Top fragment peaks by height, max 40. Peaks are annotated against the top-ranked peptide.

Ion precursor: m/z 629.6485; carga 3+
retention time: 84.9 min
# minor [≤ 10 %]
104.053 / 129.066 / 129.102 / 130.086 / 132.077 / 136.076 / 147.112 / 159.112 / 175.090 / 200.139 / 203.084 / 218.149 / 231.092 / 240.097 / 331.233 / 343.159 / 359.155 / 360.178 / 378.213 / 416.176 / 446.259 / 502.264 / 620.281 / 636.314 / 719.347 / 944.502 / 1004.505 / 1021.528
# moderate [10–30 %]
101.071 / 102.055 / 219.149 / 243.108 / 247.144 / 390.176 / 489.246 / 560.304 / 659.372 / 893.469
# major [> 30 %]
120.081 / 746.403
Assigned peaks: Q immonium = 101.07 | E immonium = 102.06 | F immonium = 120.08 | y1-H2O+ = 129.10 | y1-NH3+ = 130.09 | y1+ = 147.11 | y2-H2O+ = 200.14 | y2+ = 218.15 | a2+ = 219.15 | int(NQ) = 243.11 | b2+ = 247.14 | y3+ = 331.23 | int(NDL) = 343.16 | int(TEQ) = 359.16 | int(FNQ) = 390.18 | int(SVND) = 416.18 | y4+ = 446.26 | b4+ = 489.25 | y9-H2O++ = 502.26 | y5+ = 560.30 | b5+ = 636.31 | y6+ = 659.37 | b6-H2O+ = 719.35 | y7+ = 746.40 | y8+ = 893.47 | y9-NH3+ = 1004.51 | y9+ = 1021.53
Peptide: VFNQFTEQFSVNDLAK [99%]
Molecular formula: C86H127N21O27 | Calculated monoisotopic mass: 1885.9210 Da | Matched intensity: 85% | Protein match: NAD-dependent epimerase/dehydratase domain-containing protein (AXG93_1757s1090, A0A176WNV3) | Species: Marchantia polymorpha | Observed mass: 1885.924 Da

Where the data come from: Sample source (organism): Marchantia polymorpha. Sample details: run type: fraction series; material: thallus with rhizoids; pooled conditions: Tak-1, Tak-2, Mpfer-1, Mpmri-1; extract: strong cation exchange fractionation; fraction: SCX fraction 7. Protease for the digest: trypsin. Precursors were fragmented using HCD; instrument: Q Exactive Plus.